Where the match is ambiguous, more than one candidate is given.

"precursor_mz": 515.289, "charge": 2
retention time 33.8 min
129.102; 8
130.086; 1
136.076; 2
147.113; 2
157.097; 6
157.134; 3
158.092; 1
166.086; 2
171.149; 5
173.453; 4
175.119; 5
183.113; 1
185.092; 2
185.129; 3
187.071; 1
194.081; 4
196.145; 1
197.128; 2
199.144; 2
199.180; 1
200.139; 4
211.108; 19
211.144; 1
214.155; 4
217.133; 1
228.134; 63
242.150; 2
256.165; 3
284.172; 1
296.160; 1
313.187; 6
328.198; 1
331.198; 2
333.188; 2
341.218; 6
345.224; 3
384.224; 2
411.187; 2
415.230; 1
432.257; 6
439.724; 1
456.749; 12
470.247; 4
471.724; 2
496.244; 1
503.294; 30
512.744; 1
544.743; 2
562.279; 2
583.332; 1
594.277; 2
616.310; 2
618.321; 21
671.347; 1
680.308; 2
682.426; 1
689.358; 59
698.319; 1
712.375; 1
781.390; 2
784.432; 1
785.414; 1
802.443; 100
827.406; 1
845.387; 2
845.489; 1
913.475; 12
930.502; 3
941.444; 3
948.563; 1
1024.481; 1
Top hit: VQIADASGLR
Conf.: 0.99
Could also be: -
Calculated mass: 1028.5615 Da; Intensity explained: 79%; Cleavages seen: 8 of 9; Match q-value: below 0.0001; Species: Sulfurospirillum multivorans; Observed mass: 1028.563 Da; Order not fixed by the main ion series: G8-L9
Marked peaks: 175.119 y1 | 345.224 y3 | 432.257 y4 | 503.294 y5 | 618.321 y6 | 689.358 y7 | 802.443 y8 | 930.502 y9 | 228.134 b2 | 341.218 b3 | 158.092 y1-NH3 | 328.198 y3-NH3 | 415.230 y4-NH3 | 671.347 y7-H2O | 784.432 y8-H2O | 785.414 y8-NH3 | 913.475 y9-NH3 | 456.749 y9-H2O²⁺ | 211.108 b2-NH3 | 200.139 a2 | 157.134 internal IA-CO | 185.129 internal IA | 187.071 internal AD | 214.155 internal QI-CO | 242.150 internal QI | 313.187 internal QIA

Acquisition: Species in the dataset: Sulfurospirillum multivorans and Sulfurospirillum cavolei NBRC 109482. Proteins were subjected to digestion with trypsin. The peptide ions were fragmented by HCD; the mass spectrometer was Orbitrap Fusion.